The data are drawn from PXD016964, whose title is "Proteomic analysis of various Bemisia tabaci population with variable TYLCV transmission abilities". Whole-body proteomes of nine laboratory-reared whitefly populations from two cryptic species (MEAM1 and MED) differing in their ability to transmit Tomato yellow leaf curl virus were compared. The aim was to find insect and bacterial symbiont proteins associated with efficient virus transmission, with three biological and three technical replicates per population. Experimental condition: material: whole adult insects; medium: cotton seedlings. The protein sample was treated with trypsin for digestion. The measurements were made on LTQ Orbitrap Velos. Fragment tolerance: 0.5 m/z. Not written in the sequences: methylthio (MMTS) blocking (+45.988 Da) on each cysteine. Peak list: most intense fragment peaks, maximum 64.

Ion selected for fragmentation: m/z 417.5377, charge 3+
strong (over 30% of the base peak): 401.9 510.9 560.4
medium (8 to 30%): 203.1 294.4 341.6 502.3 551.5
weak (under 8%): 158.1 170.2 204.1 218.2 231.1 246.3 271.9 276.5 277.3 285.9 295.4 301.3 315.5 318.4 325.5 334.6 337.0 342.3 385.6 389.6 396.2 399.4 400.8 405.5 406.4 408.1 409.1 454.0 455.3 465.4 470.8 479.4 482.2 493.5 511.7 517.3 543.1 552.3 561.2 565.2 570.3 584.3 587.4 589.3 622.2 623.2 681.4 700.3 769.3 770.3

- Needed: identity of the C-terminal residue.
  Lysine [K].

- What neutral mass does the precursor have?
  Multiplying (m/z − 1.00728) by 3 gives a neutral mass of 1249.591 Da.

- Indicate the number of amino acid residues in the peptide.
  Residue count: 10.

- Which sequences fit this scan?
  MVNHFAQEFK
Assignment confidence: very high
Lower-ranked matches: none in contention

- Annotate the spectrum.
  203.1 a2, 231.1 b2, 294.4 y2, 385.6 y6^2, 454.0 y7^2, 465.4 b4-NH3, 479.4 b8^2, 510.9 y8^2, 551.5 y4, 560.4 y9^2, 769.3 y6, 770.3 y6 M+1